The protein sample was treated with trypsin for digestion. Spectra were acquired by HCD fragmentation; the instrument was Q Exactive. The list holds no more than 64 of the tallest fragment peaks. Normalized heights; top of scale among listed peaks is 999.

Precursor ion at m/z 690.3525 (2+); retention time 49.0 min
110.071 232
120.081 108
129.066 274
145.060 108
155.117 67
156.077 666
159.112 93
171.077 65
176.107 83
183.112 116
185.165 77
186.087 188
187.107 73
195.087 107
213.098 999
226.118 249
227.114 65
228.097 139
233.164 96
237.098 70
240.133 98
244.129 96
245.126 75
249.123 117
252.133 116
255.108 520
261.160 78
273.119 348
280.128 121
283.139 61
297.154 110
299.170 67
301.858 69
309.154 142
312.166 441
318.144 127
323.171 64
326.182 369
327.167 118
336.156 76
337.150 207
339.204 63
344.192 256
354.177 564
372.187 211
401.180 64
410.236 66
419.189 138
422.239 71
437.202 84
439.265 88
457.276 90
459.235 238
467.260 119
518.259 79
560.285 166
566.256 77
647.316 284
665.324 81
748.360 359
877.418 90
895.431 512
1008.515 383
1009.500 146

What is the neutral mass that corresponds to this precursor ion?
That works out to 1378.690 Da: (m/z − 1.00728) × 2.

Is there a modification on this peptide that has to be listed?
No, none.

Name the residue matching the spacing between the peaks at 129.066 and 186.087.
Between the peaks lies a gap of 57.021, matching glycine (G), for which the residue mass is 57.021.

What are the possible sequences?
GAGSVIFTSTFVGH
P(correct): 99%
Lower-ranked matches: none in contention

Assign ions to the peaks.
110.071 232 immonium H
120.081 108 immonium F
129.066 274 b2
145.060 108 int(GS)
155.117 67 ?
156.077 666 y1
159.112 93 int(SV-CO)
171.077 65 ?
176.107 83 ?
183.112 116 ?
185.165 77 ?
186.087 188 b3
187.107 73 int(SV)
195.087 107 y2-H2O
213.098 999 y2
226.118 249 int(GSV-H2O)
227.114 65 ?
228.097 139 ?
233.164 96 int(IF-CO)
237.098 70 ?
240.133 98 ?
244.129 96 int(GSV)
245.126 75 a4
249.123 117 int(FT)
252.133 116 ?
255.108 520 b4-H2O
261.160 78 int(IF)
273.119 348 b4
280.128 121 ?
283.139 61 ?
297.154 110 ?
299.170 67 ?
301.858 69 ?
309.154 142 ?
312.166 441 y3
318.144 127 int(FTS-H2O)
323.171 64 ?
326.182 369 ?
327.167 118 ?
336.156 76 int(FTS)
337.150 207 ?
339.204 63 ?
344.192 256 a5
354.177 564 b5-H2O
372.187 211 b5
401.180 64 ?
410.236 66 ?
419.189 138 ?
422.239 71 ?
437.202 84 int(FTST)
439.265 88 ?
457.276 90 ?
459.235 238 y4
467.260 119 b6-H2O
518.259 79 ?
560.285 166 y5
566.256 77 ?
647.316 284 y6
665.324 81 ?
748.360 359 y7
877.418 90 y8-H2O
895.431 512 y8
1008.515 383 y9
1009.500 146 ?

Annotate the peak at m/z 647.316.
At m/z 647.316 the ion is y6, which denotes the last 6 residues (STFVGH), charge 1+.

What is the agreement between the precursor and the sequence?
The m/z should be 690.3513 in theory, so the error is +1.7 ppm.

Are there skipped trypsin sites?
None present.